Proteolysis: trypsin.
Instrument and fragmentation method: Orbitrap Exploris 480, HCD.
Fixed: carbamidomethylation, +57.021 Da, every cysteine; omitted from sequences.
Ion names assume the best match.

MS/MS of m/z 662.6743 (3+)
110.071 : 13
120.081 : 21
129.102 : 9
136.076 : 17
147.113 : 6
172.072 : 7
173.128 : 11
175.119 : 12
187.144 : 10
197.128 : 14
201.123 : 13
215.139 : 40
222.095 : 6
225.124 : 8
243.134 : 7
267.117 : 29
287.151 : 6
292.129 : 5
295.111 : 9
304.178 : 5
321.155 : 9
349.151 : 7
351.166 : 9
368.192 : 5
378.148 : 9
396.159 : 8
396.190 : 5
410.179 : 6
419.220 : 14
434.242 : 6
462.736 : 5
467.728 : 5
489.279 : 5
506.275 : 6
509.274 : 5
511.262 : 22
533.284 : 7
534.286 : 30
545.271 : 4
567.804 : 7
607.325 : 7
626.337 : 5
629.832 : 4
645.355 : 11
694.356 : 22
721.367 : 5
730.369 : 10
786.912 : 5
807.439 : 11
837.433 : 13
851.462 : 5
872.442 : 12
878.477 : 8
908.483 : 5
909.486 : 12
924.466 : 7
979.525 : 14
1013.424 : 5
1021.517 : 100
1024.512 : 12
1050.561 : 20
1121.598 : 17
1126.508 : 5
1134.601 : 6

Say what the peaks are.
* 110.071 = imm(H)
* 175.119 = y1
* 215.139 = a2
* 225.124 = b2-18
* 243.134 = b2
* 396.190 = b4-18
* 506.275 = y4
* 509.274 = b5-18
* 607.325 = y5
* 629.832 = y12^2
* 694.356 = y6
* 721.367 = y15-18^2
* 730.369 = y15^2
* 786.912 = y16^2
* 807.439 = y7
* 872.442 = y18^2
* 878.477 = y8
* 979.525 = y9
* 1050.561 = y10
* 1121.598 = y11

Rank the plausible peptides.
EIGNIGSGHAATALSTMLSR (99%)

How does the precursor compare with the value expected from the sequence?
Calculation gives m/z 662.6740, hence an error of +0.5 ppm.